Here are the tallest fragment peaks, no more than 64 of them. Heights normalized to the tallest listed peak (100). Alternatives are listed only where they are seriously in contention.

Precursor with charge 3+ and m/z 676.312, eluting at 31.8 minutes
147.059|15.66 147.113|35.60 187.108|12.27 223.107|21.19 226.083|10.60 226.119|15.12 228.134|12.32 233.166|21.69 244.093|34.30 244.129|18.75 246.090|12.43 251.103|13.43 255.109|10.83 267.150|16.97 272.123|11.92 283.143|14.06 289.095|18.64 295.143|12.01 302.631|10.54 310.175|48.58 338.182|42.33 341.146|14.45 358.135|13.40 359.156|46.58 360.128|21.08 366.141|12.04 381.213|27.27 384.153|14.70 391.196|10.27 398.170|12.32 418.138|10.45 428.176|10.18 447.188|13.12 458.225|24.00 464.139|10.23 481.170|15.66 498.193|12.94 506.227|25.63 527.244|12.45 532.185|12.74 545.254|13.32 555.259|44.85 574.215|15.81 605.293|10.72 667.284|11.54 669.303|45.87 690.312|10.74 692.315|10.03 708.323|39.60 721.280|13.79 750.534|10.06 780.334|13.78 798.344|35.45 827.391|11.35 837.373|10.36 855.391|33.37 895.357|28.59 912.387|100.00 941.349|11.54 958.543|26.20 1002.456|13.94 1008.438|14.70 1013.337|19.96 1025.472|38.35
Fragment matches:
y1: 147.113
y2: 310.175
y3: 381.213
y4: 555.259
y5: 669.303
y6: 798.344
y7: 912.387
y8: 1025.472
b2: 244.129
b3: 359.156
b4: 458.225
b5: 545.254
b6: 708.323
b7: 855.391
b8: 1002.456
y6-18: 780.334
y7-17: 895.357
y8-17: 1008.438
b2-18: 226.119
b3-18: 341.146
b5-18: 527.244
b6-18: 690.312
b7-18: 837.373
a7: 827.391
int VS: 187.108
int SY-28: 223.107
int NE-18: 226.083
int LN: 228.134
int NE: 244.093
int C[+71.0371]A: 246.090
int SY: 251.103
int FF-28: 267.150
int NC[+71.0371]: 289.095
int FF: 295.143
int NEN: 358.135
int SYF: 398.170
int ENC[+71.0371]: 418.138
int NENC[+71.0371]: 532.185
Proposed sequence: DKDVSYFFLNENC[+71.0371]AYK
Confidence in the match: highly likely
Other candidates: none in contention
Theoretical neutral mass: 2025.9142 Da
Protein: Serine/threonine protein kinase VPS15, putative (PF3D7_0823000, Q8IB64)
Position in protein: 222-237

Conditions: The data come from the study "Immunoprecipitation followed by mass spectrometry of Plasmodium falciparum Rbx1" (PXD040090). The sample was taken from Plasmodium falciparum 3D7. Sample details: treatment: Myc-Trap immunoprecipitation; extract: anti-Myc immunoprecipitate eluate. Digested with trypsin. These are HCD spectra acquired on Q Exactive HF.